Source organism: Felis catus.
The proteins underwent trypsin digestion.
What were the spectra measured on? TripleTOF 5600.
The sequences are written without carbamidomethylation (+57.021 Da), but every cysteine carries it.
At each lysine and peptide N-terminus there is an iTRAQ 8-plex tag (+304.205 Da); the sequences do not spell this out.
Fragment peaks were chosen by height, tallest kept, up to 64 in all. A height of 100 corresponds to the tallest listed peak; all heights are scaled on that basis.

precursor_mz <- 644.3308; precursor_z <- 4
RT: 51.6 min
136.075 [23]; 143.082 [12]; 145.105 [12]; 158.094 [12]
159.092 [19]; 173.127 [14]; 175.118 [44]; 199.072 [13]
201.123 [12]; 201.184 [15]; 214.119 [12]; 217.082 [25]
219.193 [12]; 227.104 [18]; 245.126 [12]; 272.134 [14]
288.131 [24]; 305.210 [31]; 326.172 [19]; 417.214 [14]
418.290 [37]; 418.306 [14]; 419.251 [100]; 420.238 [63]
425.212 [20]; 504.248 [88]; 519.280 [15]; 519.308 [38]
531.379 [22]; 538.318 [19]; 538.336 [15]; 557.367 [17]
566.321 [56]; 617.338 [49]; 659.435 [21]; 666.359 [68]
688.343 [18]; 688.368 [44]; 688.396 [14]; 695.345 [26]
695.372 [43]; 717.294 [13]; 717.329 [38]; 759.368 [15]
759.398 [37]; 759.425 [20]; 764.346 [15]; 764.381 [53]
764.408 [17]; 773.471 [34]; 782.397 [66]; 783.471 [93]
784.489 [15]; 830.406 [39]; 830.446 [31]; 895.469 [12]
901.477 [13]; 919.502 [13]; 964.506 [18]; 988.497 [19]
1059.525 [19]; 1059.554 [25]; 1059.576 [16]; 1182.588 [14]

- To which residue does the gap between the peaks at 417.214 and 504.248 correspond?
  The peaks are 87.034 apart, matching serine (S) with residue mass 87.032.

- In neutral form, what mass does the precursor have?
  From (m/z − 1.00728) × 4 we get 2573.294 Da.

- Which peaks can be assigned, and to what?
  175.118  y1
417.214  y3
504.248  y4
617.338  y5
688.368  y6
759.398  y7
830.446  y8
901.477  y9
988.497  y10
1059.554  y11
419.251  b1
566.321  b2
695.372  b3
782.397  b4
895.469  b5
1182.588  b8
158.094  y1-NH3
272.134  y2-NH3
688.343  y14-NH3²⁺
764.381  b4-H2O
964.506  b6-H2O
538.336  a2
143.082  internal AA
173.127  internal SL-CO
199.072  internal ES-H2O
201.123  internal SL
214.119  internal AAA
217.082  internal ES
305.210  tag ion

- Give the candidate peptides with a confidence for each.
  NFESLSEAFSVASAAAALSQNR
Probability: 0.99
Also possible: none

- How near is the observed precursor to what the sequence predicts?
  m/z calculated: 644.3330. Resulting error: -3.4 ppm.

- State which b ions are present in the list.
  b1, b2, b3, b4, b5 and b8.